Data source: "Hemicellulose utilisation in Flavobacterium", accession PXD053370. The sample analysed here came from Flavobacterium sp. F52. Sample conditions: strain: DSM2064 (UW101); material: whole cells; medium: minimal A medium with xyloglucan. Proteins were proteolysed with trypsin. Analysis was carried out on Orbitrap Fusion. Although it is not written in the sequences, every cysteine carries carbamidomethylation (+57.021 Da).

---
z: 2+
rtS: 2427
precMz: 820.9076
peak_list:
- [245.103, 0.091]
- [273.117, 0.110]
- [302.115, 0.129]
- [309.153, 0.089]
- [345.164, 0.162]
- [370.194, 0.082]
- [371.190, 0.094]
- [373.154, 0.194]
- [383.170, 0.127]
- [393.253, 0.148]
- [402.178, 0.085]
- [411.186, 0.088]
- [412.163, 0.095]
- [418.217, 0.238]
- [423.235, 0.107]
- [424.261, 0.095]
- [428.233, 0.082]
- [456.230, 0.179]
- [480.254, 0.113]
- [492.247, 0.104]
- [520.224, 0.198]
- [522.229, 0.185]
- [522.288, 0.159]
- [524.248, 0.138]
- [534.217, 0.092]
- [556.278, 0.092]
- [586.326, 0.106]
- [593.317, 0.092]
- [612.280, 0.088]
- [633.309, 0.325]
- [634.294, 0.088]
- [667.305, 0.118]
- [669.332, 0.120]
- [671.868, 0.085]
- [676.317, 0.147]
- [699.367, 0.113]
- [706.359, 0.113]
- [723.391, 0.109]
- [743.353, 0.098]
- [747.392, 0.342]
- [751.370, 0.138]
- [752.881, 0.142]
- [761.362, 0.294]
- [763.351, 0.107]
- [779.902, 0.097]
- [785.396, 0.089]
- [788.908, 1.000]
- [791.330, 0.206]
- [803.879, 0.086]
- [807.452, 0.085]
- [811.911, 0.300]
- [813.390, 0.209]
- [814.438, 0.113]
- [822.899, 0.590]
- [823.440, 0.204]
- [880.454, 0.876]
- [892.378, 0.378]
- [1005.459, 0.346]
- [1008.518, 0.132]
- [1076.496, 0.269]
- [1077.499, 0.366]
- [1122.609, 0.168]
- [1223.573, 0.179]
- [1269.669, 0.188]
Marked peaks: 302.12 b3 | 309.15 b4-CH4SO | 373.15 b4 | 393.25 y3 | 520.22 b5 | 522.29 y4 | 633.31 b6 | 743.35 b7-H2O | 747.39 y13(2+) | 761.36 b7 | 788.91 precursor-CH4SO(2+) | 811.91 precursor-H2O(2+) | 880.45 y7 | 1008.52 y8
Assignment: M[Oxidation]PGAFIQPNFEFVK, 0.99
Chemical formula: C78H113N17O20S | Monoisotopic mass: 1639.8069 Da | Neutral mass: 1639.801 Da | Stretches of unproven order: P2-G3, P8-F10, F12-K14